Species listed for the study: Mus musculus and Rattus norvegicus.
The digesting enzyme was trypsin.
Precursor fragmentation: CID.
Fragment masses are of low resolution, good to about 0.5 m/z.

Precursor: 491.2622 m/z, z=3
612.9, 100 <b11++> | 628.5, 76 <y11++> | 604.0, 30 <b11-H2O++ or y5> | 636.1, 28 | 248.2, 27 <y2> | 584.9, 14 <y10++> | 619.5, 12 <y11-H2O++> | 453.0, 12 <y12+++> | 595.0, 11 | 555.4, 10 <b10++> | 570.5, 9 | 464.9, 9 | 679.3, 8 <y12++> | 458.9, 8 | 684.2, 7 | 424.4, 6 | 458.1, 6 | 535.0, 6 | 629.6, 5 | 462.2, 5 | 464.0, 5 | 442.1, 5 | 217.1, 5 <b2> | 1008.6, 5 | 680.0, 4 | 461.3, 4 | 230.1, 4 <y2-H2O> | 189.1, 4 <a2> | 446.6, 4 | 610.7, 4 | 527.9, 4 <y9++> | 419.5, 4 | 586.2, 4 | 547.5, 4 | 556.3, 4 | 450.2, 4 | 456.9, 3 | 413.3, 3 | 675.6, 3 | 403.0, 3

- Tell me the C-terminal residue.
  K = lysine.

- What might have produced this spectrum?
  DTSNLHTVKIDTK
How sure: confident
Lower-ranked matches: nothing close

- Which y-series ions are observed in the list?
  y2, y9, y10, y11 and y12.